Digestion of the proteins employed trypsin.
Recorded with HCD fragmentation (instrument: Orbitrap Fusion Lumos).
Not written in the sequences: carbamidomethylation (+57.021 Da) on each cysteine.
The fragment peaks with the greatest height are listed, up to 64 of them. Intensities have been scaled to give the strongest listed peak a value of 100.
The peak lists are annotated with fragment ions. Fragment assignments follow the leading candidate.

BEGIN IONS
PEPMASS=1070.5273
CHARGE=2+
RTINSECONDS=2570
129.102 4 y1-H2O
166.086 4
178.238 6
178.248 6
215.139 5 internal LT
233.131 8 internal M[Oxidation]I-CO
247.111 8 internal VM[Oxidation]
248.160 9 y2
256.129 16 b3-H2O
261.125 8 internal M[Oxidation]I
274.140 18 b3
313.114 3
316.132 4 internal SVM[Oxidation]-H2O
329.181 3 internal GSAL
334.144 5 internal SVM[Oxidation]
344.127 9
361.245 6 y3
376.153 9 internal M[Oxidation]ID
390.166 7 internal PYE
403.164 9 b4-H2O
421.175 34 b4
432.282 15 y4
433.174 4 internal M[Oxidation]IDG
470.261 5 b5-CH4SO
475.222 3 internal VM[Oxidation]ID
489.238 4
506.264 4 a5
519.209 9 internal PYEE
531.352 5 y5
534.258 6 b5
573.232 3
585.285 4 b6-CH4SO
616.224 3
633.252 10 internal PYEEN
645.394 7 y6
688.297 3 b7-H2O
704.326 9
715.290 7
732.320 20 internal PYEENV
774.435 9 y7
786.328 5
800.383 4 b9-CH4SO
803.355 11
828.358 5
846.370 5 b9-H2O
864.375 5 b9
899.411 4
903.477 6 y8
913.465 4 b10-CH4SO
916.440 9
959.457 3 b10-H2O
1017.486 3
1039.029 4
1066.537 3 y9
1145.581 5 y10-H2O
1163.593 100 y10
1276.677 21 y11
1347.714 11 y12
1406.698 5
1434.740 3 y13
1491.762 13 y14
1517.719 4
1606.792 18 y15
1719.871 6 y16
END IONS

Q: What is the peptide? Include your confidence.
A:
1. SSVM[Oxidation]IDGSALPYEENVALTK (prob. 99%)

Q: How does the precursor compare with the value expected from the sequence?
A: Using the theoretical m/z of 1070.5276, one obtains an error of -0.2 ppm.

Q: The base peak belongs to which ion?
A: The peak at m/z 1163.593 belongs to y10, i.e. the last 10 residues (PYEENVALTK), charge 1+.